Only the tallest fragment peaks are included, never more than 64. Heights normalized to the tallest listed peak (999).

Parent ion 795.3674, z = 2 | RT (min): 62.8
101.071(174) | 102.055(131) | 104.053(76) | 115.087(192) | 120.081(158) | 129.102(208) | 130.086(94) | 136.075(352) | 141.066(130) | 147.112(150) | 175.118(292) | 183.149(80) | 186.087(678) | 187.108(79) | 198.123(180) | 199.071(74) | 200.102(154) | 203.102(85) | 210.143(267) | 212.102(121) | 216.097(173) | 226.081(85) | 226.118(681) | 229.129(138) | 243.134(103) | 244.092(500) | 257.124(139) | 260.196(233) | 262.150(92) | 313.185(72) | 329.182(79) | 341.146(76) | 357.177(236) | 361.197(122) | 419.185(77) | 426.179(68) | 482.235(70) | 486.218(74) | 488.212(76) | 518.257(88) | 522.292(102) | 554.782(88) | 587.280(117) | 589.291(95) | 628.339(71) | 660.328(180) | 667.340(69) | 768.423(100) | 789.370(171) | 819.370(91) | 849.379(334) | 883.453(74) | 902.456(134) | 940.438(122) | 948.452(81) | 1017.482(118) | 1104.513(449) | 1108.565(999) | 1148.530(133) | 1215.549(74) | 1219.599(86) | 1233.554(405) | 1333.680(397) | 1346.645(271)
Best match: NELESDLEAAVEDR
Match confidence: secure
Next best: none close
Modifications: none
Precursor mass error: -0.9 ppm
Bonds covered: 11 of 13
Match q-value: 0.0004
Specificity: one end was not made by the enzyme
Order not shown by the fragments: N1-E2, E12-D13
Marked peaks:
101.071(174) [?] | 102.055(131) [immonium E] | 104.053(76) [?] | 115.087(192) [?] | 120.081(158) [?] | 129.102(208) [?] | 130.086(94) [?] | 136.075(352) [?] | 141.066(130) [?] | 147.112(150) [?] | 175.118(292) [y1] | 183.149(80) [?] | 186.087(678) [?] | 187.108(79) [?] | 198.123(180) [?] | 199.071(74) [?] | 200.102(154) [?] | 203.102(85) [?] | 210.143(267) [?] | 212.102(121) [?] | 216.097(173) [a2] | 226.081(85) [b2-H2O] | 226.118(681) [?] | 229.129(138) [?] | 243.134(103) [?] | 244.092(500) [b2] | 257.124(139) [?] | 260.196(233) [?] | 262.150(92) [?] | 313.185(72) [?] | 329.182(79) [a3] | 341.146(76) [?] | 357.177(236) [b3] | 361.197(122) [?] | 419.185(77) [y3] | 426.179(68) [?] | 482.235(70) [?] | 486.218(74) [b4] | 488.212(76) [?] | 518.257(88) [y4] | 522.292(102) [?] | 554.782(88) [?] | 587.280(117) [?] | 589.291(95) [y5] | 628.339(71) [?] | 660.328(180) [y6] | 667.340(69) [?] | 768.423(100) [?] | 789.370(171) [y7] | 819.370(91) [?] | 849.379(334) [?] | 883.453(74) [?] | 902.456(134) [y8] | 940.438(122) [?] | 948.452(81) [?] | 1017.482(118) [y9] | 1104.513(449) [y10] | 1108.565(999) [?] | 1148.530(133) [?] | 1215.549(74) [y11-H2O] | 1219.599(86) [?] | 1233.554(405) [y11] | 1333.680(397) [?] | 1346.645(271) [y12]

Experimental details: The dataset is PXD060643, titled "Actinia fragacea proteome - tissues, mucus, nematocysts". This one is from Actinia fragacea. Experimental condition: extract: SDT buffer protein extract, trypsin digest. Proteins were subjected to digestion with trypsin. The instrument used was Q Exactive HF.